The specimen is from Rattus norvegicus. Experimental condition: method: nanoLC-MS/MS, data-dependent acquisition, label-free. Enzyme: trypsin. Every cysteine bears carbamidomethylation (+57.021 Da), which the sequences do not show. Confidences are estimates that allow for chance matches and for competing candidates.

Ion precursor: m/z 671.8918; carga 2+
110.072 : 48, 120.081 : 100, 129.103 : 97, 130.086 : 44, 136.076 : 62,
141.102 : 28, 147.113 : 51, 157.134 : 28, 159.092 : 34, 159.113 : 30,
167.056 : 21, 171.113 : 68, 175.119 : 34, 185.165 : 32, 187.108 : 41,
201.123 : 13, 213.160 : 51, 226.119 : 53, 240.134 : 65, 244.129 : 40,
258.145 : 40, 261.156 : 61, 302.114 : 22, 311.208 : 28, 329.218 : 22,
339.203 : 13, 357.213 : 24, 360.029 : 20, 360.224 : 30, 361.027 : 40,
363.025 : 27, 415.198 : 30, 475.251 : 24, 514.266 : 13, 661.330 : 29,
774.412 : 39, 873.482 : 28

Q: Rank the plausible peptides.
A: LGSVLVLWDVNK
Probability: 99%

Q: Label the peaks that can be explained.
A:
129.10  y_1-H2O
130.09  y_1-NH3
147.11  y_1
159.09  imm. W
159.11  int. SV-CO
171.11  b_2
185.17  int. VL-CO
187.11  int. SV
213.16  int. VL
240.13  b_3-H2O
244.13  y_2-NH3
258.15  b_3
261.16  y_2
302.11  int. WD
329.22  a_4
339.20  b_4-H2O
357.21  b_4
360.22  y_3
415.20  int. LWD
475.25  y_4
514.27  int. VLWD
661.33  y_5
774.41  y_6
873.48  y_7

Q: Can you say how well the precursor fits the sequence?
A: +2.5 ppm, based on a calculated m/z of 671.8901.

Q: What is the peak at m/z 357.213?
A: The peak at m/z 357.213 is assigned to b_4, which represents the first 4 residues (LGSV), charge 1+.